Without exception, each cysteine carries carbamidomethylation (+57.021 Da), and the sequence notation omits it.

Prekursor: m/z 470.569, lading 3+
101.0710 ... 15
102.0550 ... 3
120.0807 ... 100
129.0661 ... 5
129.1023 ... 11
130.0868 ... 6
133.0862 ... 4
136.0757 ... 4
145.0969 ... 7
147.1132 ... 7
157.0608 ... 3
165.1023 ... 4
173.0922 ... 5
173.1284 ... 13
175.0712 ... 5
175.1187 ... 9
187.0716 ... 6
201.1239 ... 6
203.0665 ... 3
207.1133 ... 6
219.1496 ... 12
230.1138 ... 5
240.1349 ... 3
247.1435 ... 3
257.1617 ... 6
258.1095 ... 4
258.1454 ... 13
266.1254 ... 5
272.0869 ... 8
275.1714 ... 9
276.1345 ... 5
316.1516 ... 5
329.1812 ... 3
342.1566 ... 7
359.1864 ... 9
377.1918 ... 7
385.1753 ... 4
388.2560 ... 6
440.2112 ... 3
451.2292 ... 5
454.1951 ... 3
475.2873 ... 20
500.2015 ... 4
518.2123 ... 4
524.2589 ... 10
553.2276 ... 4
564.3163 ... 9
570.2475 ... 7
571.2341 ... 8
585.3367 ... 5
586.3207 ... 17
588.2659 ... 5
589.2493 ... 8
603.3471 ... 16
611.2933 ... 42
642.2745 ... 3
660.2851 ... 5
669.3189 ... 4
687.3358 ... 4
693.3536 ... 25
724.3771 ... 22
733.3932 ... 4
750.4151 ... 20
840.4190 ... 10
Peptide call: N(+0.98)SSIDAAFQSLQK
Confidence in the match: very strong, 99%
PTMs: deamidation on N1; Chemical formula: C60H96N16O23; Intensity explained: 58%; Cleavages seen: 9 of 12; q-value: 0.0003; Precursor neutral mass: 1408.685 Da
Peak annotations:
imm Q 101.0710
imm F 120.0807
y1-H2O 129.1023
y1-NH3 130.0868
y1 147.1132
SI-CO internal 173.1284
a2 175.0712
DA internal 187.0716
SI internal 201.1239
b2 203.0665
y2-H2O 257.1617
DAA internal 258.1095
y2-NH3 258.1454
b3-H2O 272.0869
y2 275.1714
FQ internal 276.1345
SID internal 316.1516
QSL internal 329.1812
b4-H2O 385.1753
y3 388.2560
y4 475.2873
b5-H2O 500.2015
b5 518.2123
b6-H2O 571.2341
y5-H2O 585.3367
y5-NH3 586.3207
b6 589.2493
y5 603.3471
b7-H2O 642.2745
b7 660.2851
y6-NH3 733.3932
y6 750.4151

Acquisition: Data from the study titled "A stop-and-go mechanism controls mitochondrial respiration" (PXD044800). Organism of origin: Saccharomyces cerevisiae. Experimental condition: material: mitochondria. The peptides come from proteins digested with trypsin. Mass spectrometer: Orbitrap Exploris 480.